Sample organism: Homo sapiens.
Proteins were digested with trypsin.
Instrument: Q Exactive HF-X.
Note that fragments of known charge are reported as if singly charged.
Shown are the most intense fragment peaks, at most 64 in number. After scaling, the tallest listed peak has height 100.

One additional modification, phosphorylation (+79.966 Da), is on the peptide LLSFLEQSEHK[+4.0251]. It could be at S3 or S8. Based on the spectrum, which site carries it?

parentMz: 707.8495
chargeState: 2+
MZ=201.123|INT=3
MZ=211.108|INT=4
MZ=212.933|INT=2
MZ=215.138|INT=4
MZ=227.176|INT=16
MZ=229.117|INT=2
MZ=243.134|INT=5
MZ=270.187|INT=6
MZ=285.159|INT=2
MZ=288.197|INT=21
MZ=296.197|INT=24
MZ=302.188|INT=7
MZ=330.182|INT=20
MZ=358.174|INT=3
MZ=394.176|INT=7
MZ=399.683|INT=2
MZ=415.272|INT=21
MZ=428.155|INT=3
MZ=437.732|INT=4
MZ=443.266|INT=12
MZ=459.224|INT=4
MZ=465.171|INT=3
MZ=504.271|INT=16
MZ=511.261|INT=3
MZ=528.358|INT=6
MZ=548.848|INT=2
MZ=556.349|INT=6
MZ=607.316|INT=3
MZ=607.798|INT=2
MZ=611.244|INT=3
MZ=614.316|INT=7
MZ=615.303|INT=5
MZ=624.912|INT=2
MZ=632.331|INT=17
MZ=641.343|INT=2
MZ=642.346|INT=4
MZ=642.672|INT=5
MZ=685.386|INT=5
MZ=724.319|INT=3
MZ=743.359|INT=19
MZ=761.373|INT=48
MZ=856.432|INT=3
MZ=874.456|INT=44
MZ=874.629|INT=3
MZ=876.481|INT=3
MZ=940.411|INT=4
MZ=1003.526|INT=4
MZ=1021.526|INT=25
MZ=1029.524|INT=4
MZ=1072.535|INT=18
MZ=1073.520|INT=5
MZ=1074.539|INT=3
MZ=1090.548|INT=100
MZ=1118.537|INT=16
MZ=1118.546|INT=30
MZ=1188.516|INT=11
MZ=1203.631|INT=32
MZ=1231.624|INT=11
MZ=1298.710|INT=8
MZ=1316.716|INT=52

Site = S3; peptide = LLS[+79.9663]FLEQSEHK[+4.0251]. With the modification on S3 there is a fit to y6 at 761.373, y7 at 874.456 and y8 at 1021.526; with it on S8 there is not.

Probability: 99%
Identified fragments:
1090.548: y9-H3PO4
761.373: y6
874.456: y7
1203.631: y10-H3PO4
1021.526: y8
296.197: b3-H3PO4
288.197: y2
743.359: y6-H2O
632.331: y5
504.271: y4
227.176: b2
443.266: b4-H3PO4
1188.516: y9
614.316: y5-H2O
394.176: b3
270.187: y2-H2O
556.349: b5-H3PO4
243.134: LE internal
615.303: y5-NH3
685.386: b6-H3PO4
437.732: y7²⁺
215.138: LE-CO internal
1029.524: b9-H3PO4
428.155: LS[+79.9663]F internal
511.261: y8²⁺